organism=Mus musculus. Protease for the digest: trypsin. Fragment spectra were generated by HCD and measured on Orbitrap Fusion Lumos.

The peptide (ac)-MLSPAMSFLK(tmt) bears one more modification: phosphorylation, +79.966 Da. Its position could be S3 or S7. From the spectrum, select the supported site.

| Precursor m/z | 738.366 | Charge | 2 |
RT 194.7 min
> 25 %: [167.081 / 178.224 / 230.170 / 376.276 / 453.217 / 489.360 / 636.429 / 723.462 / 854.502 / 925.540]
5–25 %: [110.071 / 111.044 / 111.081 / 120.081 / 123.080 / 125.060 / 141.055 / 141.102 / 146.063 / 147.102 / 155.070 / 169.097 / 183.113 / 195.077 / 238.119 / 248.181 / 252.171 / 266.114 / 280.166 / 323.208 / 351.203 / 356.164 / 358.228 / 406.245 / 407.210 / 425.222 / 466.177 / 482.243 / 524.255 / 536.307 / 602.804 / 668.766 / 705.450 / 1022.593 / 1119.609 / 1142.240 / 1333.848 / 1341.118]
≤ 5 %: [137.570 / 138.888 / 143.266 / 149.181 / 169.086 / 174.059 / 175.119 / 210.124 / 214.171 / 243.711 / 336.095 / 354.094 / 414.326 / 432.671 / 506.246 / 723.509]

S3, not S7, is consistent with y4 at 723.462, y5 at 854.502 and y6 at 925.540. The site is S3, that is, (ac)-MLS(ph)PAMSFLK(tmt).

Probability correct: 0.99
Peak identities: 723.462 y4; 376.276 y1; 489.360 y2; 854.502 y5; 636.429 y3; 453.217 b4-98; 230.170 whole tag; 925.540 y6; 356.164 b3-98; 524.255 b5-98; 169.097 internal-PA; 1022.593 y7; 141.102 internal-PA-28; 705.450 y4-18; 120.081 imm F; 146.063 a1; 336.095 internal-S(ph)PA; 174.059 b1